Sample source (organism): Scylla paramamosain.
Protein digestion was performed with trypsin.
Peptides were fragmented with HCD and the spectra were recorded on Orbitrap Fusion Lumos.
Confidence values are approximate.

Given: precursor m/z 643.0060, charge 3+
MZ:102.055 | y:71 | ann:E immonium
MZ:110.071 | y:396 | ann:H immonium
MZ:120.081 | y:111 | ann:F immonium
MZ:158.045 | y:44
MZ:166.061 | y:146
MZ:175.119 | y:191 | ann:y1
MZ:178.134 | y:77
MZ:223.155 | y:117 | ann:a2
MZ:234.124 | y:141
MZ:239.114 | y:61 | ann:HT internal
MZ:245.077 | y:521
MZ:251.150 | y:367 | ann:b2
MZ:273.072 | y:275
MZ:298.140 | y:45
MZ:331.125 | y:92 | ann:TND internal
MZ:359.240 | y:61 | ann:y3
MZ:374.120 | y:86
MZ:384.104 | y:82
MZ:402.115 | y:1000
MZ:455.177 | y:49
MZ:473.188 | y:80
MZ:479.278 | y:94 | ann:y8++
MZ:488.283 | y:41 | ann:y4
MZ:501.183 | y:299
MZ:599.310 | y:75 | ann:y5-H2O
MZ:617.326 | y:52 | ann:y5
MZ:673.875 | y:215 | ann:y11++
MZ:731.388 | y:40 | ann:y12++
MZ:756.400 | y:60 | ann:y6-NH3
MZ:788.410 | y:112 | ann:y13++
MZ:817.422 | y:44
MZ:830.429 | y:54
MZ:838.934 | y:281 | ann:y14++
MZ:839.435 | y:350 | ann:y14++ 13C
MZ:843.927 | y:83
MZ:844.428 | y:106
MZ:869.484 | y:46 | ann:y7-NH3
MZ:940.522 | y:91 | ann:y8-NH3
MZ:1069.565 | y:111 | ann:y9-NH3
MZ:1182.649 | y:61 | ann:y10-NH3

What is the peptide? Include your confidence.
LHTNDFLEAIREELAR, secure

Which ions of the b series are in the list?
b2.

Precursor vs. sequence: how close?
Theoretical m/z = 643.0059, thus error = +0.1 ppm.

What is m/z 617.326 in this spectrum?
At m/z 617.326: y5, corresponding to the last 5 residues (EELAR), charge 1+.

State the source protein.
Isocitrate dehydrogenase [NADP] (O3P69_013028, A0AAW0TS96), residues 432 to 447.